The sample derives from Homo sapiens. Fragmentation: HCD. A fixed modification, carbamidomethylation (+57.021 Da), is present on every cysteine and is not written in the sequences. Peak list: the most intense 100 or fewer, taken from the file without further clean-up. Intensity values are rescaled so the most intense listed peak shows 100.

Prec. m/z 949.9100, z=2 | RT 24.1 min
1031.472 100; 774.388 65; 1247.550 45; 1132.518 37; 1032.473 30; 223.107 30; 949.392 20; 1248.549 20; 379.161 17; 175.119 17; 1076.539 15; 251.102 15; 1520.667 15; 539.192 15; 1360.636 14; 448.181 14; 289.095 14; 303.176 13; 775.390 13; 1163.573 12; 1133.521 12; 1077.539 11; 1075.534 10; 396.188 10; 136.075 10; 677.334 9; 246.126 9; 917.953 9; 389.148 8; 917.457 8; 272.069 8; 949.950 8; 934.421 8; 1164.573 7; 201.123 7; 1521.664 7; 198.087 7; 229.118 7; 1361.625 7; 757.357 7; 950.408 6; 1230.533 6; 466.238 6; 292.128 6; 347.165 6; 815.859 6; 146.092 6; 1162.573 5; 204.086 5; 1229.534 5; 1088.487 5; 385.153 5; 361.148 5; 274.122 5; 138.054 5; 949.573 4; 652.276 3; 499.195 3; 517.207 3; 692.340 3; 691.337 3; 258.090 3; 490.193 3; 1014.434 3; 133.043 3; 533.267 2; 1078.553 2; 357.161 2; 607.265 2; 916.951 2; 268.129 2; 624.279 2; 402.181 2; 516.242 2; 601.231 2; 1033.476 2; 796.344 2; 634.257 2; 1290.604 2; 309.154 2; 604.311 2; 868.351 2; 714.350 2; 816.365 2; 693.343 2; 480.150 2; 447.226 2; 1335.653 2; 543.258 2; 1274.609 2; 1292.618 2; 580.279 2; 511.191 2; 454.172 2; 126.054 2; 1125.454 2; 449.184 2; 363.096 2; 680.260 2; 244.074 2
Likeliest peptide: SYQCIDTPCPPNYQR (99%)
Chemical formula: C80H119N23O27S2; Monoisotopic mass: 1897.8087 Da; Intensity explained: 71%; Backbone bonds with an ion: 13 of 14; Protein: Hemicentin-1 (HMCN1, Q96RW7); Location: 5495-5509
Peak identities: 133.043 is C(cam) immonium, 136.075 is Y immonium, 175.119 is y1, 201.123 is internal-ID-CO, 223.107 is a2, 229.118 is internal-ID, 246.126 is internal-CI-CO, 251.102 is b2, 258.090 is internal-PC, 274.122 is internal-CI, 289.095 is internal-QC, 292.128 is internal-YQ, 303.176 is y2, 309.154 is internal-PPN, 361.148 is b3-H2O, 379.161 is b3, 389.148 is internal-CID, 402.181 is internal-QCI, 466.238 is y3, 490.193 is internal-CIDT, 516.242 is y8++, 517.207 is internal-QCID, 539.192 is b4, 580.279 is y4, 624.279 is y10++, 634.257 is b5-H2O, 652.276 is b5, 677.334 is y5, 757.357 is y6-NH3, 774.388 is y6, 775.390 is y6 iso1, 815.859 is y13-H2O++, 816.365 is y13-H2O++ iso1, 868.351 is b7, 934.421 is y7, 1014.434 is y8-NH3, 1031.472 is y8, 1032.473 is y8 iso1, 1033.476 is y8 iso2, 1132.518 is y9, 1133.521 is y9 iso1, 1229.534 is y10-H2O, 1230.533 is y10-NH3, 1247.550 is y10, 1248.549 is y10 iso1, 1360.636 is y11, 1520.667 is y12, 1521.664 is y12 iso1